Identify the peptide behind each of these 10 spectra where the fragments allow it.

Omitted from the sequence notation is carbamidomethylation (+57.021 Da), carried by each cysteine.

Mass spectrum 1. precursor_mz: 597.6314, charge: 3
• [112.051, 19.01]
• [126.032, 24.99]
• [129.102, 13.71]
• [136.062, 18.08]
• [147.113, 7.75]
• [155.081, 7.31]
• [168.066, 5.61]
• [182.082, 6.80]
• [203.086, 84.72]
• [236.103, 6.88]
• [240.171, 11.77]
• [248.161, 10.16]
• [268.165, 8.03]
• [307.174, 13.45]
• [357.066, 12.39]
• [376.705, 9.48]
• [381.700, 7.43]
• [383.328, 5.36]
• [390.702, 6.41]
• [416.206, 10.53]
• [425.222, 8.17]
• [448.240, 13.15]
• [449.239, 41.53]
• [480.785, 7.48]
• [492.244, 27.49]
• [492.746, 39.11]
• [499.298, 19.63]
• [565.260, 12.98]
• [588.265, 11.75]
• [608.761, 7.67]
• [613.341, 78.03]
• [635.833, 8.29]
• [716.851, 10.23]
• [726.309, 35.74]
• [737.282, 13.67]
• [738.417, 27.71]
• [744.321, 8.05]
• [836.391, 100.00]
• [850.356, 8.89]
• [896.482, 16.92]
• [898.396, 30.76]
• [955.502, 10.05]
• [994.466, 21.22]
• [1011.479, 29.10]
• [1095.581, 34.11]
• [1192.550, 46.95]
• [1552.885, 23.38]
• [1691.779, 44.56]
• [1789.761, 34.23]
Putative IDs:
  RTLQNPSSAPQS(+79.97)PSLK - low
  RTLQNPSSAPQSPS(+79.97)LK - low
Same sequence; the site is what is uncertain.
Ion assignments (top candidate):
- 147.113: y1
- 836.391: y7
- 994.466: y9
- 499.298: b4
- 613.341: b5
- 307.174: b5 2+
- 955.502: b9
- 129.102: y1-H2O
- 738.417: y7-H3PO4
- 896.482: y9-H3PO4
- 390.702: b7-NH3 2+

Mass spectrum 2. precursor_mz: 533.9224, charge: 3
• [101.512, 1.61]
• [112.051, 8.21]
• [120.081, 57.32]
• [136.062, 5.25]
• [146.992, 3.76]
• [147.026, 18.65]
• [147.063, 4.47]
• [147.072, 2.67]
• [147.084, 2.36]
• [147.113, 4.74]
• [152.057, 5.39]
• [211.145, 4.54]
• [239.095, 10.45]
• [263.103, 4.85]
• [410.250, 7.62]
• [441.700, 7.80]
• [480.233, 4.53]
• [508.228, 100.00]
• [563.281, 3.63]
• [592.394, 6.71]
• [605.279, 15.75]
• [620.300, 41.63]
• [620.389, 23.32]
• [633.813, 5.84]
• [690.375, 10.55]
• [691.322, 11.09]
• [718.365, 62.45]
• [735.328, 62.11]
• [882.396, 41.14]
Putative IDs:
  RS(+79.97)ALPLFDGSNSQK - high
Ion assignments:
- 147.113: y1
- 563.281: y5
- 620.300: y6
- 735.328: y7
- 882.396: y8
- 441.700: y8 2+
- 508.228: b4
- 605.279: b5
- 718.365: b6
- 410.250: b4-H3PO4
- 620.389: b6-H3PO4
- 480.233: a4
- 690.375: a6
- 211.145: LP internal
- 263.103: FD internal
- 120.081: immonium F

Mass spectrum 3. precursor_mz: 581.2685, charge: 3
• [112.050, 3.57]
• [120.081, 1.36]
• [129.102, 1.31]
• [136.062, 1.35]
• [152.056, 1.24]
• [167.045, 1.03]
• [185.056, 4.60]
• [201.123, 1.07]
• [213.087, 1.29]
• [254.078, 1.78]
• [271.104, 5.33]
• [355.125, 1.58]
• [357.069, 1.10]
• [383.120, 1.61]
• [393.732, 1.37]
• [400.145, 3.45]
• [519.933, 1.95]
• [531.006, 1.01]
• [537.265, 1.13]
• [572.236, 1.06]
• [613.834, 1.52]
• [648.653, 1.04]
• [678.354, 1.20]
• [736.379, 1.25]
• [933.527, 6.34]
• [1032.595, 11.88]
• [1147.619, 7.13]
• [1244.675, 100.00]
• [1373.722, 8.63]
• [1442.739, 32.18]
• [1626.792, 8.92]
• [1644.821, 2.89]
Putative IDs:
  SNS(+79.97)EPDVFSASIRPR - medium
  S(+79.97)NSEPDVFSASIRPR - very low
Same sequence; the site is what is uncertain.
Ion assignments (top candidate):
- 393.732: y7 2+
- 933.527: y8
- 1032.595: y9
- 1147.619: y10
- 1244.675: y11
- 1373.722: y12
- 613.834: y11-H2O 2+
- 678.354: y12-H2O 2+
- 1442.739: y13-H3PO4
- 185.056: b2-NH3
- 271.104: b3-H3PO4
- 400.145: b4-H3PO4
- 201.123: SI internal
- 213.087: PD internal
- 120.081: immonium F

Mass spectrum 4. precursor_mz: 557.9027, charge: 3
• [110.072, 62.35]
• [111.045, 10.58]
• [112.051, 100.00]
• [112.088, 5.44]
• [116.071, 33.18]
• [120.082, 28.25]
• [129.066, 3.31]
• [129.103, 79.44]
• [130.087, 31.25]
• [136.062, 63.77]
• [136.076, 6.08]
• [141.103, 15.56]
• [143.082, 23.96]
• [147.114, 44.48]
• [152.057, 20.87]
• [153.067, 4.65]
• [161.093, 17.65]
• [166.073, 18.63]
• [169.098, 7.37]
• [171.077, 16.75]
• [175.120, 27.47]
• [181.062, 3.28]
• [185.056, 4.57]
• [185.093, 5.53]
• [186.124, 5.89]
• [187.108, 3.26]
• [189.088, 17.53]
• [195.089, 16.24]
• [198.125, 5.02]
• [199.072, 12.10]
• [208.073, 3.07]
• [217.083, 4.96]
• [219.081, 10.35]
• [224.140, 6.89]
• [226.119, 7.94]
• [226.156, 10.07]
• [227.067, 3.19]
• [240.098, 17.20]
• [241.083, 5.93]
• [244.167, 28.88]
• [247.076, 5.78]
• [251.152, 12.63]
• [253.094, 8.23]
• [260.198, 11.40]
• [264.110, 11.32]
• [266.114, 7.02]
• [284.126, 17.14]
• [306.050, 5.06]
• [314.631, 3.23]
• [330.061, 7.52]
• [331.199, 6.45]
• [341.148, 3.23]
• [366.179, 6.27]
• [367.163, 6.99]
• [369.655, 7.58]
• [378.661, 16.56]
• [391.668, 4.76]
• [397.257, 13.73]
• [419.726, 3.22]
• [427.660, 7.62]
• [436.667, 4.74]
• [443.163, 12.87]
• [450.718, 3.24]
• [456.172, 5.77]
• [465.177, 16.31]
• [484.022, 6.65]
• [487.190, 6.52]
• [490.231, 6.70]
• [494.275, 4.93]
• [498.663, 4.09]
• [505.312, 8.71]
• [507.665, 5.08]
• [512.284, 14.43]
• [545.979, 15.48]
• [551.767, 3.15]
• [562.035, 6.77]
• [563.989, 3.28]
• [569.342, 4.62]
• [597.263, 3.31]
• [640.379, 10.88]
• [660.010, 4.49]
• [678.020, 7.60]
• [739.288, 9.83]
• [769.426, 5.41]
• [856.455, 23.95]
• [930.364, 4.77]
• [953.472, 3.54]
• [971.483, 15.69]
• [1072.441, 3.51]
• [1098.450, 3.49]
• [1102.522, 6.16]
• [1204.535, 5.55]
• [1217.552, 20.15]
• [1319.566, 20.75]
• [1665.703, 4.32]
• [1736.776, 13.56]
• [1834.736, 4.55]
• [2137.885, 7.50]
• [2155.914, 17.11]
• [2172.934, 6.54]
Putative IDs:
  STS(+79.97)VDMDSEKDHLK - medium
  S(+79.97)TSVDMDSEKDHLK - very low
  ST(+79.97)SVDMDSEKDHLK - very low
Same sequence; the site is what is uncertain.
Ion assignments (top candidate):
- 147.114: y1
- 260.198: y2
- 397.257: y3
- 512.284: y4
- 640.379: y5
- 769.426: y6
- 856.455: y7
- 971.483: y8
- 1102.522: y9
- 551.767: y9 2+
- 1217.552: y10
- 189.088: b2
- 129.103: y1-H2O
- 130.087: y1-NH3
- 494.275: y4-H2O
- 419.726: y7-H2O 2+
- 953.472: y8-H2O
- 171.077: b2-H2O
- 161.093: a2
- 366.179: DHL internal
- 110.072: immonium H

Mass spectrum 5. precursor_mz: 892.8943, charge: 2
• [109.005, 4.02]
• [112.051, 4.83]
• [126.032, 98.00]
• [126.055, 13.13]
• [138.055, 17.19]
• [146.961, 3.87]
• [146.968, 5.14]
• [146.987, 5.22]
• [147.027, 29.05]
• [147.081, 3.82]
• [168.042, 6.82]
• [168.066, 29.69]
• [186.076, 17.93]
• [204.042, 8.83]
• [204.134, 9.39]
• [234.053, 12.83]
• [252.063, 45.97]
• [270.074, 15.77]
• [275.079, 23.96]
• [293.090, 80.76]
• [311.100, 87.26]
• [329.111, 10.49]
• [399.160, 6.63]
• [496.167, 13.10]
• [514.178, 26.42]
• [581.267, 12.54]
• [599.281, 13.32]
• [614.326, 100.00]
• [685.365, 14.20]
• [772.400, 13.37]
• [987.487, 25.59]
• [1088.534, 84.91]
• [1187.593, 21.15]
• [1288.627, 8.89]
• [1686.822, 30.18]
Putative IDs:
  S(+79.97)ASGNTVTSQSAPGQQGK - low
  SAS(+79.97)GNTVTSQSAPGQQGK - very low
Same sequence; the site is what is uncertain.
Ion assignments (top candidate):
- 204.134: y2
- 614.326: y6
- 685.365: y7
- 772.400: y8
- 987.487: y10
- 1088.534: y11
- 1187.593: y12
- 399.160: b5-H3PO4
- 599.281: b7-H3PO4

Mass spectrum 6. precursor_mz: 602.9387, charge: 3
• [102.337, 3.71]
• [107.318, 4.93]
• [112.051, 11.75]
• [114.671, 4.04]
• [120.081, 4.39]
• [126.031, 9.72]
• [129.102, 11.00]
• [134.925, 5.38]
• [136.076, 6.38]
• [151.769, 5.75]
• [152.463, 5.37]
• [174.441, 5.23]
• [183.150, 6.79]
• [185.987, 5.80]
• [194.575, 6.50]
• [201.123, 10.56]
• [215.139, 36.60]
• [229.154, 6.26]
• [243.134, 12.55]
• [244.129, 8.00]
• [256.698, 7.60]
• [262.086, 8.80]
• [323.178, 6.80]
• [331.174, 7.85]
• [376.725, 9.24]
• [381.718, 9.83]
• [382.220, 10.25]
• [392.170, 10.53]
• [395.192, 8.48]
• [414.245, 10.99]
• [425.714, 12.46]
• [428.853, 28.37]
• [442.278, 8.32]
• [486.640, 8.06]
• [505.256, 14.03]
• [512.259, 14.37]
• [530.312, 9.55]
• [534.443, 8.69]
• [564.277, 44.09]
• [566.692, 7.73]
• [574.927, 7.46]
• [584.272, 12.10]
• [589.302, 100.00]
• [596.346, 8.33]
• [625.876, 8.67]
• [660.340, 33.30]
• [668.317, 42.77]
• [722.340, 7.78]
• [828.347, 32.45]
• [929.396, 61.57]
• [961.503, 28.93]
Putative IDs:
  ERKPS(+79.97)TVTCYLCGR - medium
  ERKPST(+79.97)VTCYLCGR - very low
Same sequence; the site is what is uncertain.
Ion assignments (top candidate):
- 392.170: y3
- 505.256: y4
- 668.317: y5
- 828.347: y6
- 929.396: y7
- 414.245: b3
- 136.076: immonium Y

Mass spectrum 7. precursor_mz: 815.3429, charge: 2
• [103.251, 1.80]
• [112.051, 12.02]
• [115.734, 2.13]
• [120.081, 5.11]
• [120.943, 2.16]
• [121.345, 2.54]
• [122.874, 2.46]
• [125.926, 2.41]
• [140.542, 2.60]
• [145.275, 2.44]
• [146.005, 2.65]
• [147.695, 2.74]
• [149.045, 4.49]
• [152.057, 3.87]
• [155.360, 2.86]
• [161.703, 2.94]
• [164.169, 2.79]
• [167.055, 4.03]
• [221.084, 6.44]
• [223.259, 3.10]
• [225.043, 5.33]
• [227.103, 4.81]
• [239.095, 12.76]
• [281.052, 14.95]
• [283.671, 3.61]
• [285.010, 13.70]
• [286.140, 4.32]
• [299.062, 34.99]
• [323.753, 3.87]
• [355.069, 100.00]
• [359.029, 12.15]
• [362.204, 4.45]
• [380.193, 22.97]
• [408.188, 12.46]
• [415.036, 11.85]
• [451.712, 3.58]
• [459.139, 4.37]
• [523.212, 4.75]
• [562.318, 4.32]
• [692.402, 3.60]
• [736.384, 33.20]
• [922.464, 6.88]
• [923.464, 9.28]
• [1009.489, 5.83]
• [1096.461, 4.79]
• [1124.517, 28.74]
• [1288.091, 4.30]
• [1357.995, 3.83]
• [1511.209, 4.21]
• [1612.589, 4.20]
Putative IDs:
  (-17.03)-QNS(+79.97)IDSWSSSLSGAK - fairly high
Ion assignments:
- 362.204: y4
- 562.318: y6
- 736.384: y8
- 922.464: y9
- 1009.489: y10
- 1124.517: y11
- 408.188: b4-H3PO4
- 523.212: b5-H3PO4

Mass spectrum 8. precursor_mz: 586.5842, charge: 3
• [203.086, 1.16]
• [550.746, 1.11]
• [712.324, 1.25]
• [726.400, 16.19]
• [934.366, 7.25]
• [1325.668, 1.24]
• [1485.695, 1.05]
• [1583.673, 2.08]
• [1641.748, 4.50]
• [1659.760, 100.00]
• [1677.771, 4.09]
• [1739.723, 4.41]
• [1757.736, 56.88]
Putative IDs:
  SSCTESRGS(+79.97)PPRGSGR - low
  SSCTES(+79.97)RGSPPRGSGR - very low
Same sequence; the site is what is uncertain.
Ion assignments (top candidate):
- 726.400: y7
- 712.324: y13 2+
- 1583.673: y14
- 1325.668: y13-H3PO4
- 1485.695: y14-H3PO4
- 934.366: b9-H3PO4
- 1757.736: precursor

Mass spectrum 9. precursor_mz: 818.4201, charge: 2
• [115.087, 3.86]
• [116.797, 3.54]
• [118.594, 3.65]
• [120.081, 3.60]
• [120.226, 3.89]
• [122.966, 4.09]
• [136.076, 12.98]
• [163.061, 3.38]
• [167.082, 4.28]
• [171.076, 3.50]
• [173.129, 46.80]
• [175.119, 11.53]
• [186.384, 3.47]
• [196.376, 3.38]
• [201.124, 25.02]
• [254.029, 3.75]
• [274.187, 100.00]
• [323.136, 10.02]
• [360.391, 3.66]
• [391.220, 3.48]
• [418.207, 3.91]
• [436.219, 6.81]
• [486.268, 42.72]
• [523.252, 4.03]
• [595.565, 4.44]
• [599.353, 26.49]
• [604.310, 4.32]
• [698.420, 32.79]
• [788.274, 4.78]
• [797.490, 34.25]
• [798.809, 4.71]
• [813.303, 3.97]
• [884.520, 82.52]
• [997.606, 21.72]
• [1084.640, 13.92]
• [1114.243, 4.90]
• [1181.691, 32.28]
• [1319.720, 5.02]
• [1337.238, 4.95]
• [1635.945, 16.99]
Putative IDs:
  SISS(+79.97)PSLSVVLPDVR - medium
  SIS(+79.97)SPSLSVVLPDVR - very low
Same sequence; the site is what is uncertain.
Ion assignments (top candidate):
- 175.119: y1
- 274.187: y2
- 486.268: y4
- 599.353: y5
- 698.420: y6
- 797.490: y7
- 884.520: y8
- 997.606: y9
- 1084.640: y10
- 1181.691: y11
- 201.124: b2
- 173.129: a2

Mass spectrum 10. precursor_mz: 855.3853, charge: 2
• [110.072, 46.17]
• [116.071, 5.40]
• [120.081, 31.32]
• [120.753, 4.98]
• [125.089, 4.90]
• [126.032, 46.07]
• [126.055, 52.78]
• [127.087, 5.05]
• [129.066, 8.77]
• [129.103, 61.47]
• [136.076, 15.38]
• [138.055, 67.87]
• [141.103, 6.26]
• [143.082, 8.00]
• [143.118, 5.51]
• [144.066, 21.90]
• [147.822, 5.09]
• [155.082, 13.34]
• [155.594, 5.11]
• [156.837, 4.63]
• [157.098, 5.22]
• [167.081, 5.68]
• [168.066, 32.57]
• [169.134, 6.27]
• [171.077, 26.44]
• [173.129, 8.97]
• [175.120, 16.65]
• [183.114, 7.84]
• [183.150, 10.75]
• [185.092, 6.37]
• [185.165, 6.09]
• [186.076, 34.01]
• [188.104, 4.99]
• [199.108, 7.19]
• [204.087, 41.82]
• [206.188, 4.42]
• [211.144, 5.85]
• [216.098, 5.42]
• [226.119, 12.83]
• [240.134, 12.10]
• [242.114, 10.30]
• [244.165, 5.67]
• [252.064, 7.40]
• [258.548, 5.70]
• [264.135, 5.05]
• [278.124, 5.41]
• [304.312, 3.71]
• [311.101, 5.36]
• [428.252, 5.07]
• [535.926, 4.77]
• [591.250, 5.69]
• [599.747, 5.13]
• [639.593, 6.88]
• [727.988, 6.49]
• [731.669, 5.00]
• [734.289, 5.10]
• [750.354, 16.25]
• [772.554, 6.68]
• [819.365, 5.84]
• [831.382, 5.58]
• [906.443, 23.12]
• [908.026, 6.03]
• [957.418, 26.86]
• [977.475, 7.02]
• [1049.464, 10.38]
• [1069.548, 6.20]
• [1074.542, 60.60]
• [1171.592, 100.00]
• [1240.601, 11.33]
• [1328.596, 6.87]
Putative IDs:
  TGVNS(+79.97)PPAGVASWSGSR - medium
  T(+79.97)GVNSPPAGVASWSGSR - very low
Same sequence; the site is what is uncertain.
Ion assignments (top candidate):
- 175.120: y1
- 750.354: y7
- 906.443: y9
- 977.475: y10
- 1074.542: y11
- 1171.592: y12
- 1240.601: y13-H3PO4
- 240.134: b3-H2O
- 226.119: PAG internal

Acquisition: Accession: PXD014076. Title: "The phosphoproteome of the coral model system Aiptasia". Sample origin: Exaiptasia diaphana. Digestion was done with trypsin. Fragments with a clear isotope pattern were recalculated as singly charged ions.